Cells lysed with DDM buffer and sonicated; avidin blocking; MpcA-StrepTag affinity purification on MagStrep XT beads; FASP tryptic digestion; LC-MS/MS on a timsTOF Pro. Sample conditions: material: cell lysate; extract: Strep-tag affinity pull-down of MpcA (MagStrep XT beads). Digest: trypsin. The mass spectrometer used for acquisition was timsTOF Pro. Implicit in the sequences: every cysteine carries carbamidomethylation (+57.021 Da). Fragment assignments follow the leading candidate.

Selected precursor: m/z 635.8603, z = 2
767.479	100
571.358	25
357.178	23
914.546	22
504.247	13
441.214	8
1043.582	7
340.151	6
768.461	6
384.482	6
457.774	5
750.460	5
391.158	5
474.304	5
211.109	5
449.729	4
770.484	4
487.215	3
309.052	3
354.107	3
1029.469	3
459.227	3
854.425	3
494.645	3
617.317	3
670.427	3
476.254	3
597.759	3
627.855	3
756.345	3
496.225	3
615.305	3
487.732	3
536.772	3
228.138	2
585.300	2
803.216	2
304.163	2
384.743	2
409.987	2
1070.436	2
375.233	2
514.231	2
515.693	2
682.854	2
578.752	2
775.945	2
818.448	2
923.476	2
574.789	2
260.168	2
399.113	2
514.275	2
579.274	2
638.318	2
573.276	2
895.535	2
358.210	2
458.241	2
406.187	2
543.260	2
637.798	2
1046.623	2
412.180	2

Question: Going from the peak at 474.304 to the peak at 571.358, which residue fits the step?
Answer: The step is 97.054; proline (P) has residue mass 97.053 and matches it.

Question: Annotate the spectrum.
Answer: y3 +VTR at 375.233, y4 +V at 474.304, y5 +P at 571.358, y6 +V at 670.427, y7 +P at 767.479, y8 +F at 914.546, y8++ at 457.774, y9 +E at 1043.582, b2 +LN at 228.138, b3 +E at 357.178, b4 +F at 504.247, y3-NH3 at 358.210, y7-NH3 at 750.460, b2-NH3 at 211.109, b3-NH3 at 340.151, b4-NH3 at 487.215, a4 at 476.254

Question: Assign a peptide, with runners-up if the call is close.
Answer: LNEFPVPVVTR
Probability: 0.99

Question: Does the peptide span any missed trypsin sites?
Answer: None present.

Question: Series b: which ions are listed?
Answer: b2, b3 and b4.

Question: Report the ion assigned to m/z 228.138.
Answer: The signal at m/z 228.138 is annotated b2: the first 2 residues (LN), charge 1+.

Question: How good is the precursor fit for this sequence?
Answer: The m/z should be 635.8613 in theory, so the error is -1.6 ppm.